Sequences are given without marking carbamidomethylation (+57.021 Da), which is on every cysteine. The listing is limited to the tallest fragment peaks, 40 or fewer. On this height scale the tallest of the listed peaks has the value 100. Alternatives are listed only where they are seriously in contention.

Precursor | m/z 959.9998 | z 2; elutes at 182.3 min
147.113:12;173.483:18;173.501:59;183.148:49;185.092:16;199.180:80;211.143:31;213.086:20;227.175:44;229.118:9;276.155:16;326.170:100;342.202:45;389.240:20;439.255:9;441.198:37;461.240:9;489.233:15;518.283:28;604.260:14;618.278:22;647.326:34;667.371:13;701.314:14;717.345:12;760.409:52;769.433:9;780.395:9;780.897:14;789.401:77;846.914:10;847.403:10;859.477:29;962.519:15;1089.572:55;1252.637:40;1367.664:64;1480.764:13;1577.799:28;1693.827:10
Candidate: LLDPLDYETVIEELEK
Conf.: firm, 99%
Bonds covered: 13 of 15
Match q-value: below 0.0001
Source protein: Dedicator of cytokinesis protein 10 (Dock10, Q8BZN6)
Organism: Mus musculus
Order not shown by the fragments: E8-T9
Marked peaks:
ion	m/z
y1	147.113
int. PL-CO	183.148
int. DP-CO	185.092
a2	199.180
int. PL	211.143
int. DP	213.086
b2	227.175
int. LD	229.118
y2	276.155
int. LDP	326.170
b3	342.202
y3	389.240
b4	439.255
int. DPLD	441.198
int. PLDY	489.233
y4	518.283
int. PLDYE	618.278
y5	647.326
b6	667.371
y6	760.409
y13-H2O^2	780.395
y13-NH3^2	780.897
y13^2	789.401
y14^2	846.914
y7	859.477
y9	1089.572
y10	1252.637
y11	1367.664
y13	1577.799

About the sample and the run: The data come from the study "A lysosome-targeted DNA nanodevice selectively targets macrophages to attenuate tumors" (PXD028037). organism=Mus musculus. Peptides were generated by digestion with trypsin. The instrument in this experiment was Orbitrap Fusion Lumos; ions were fragmented by HCD.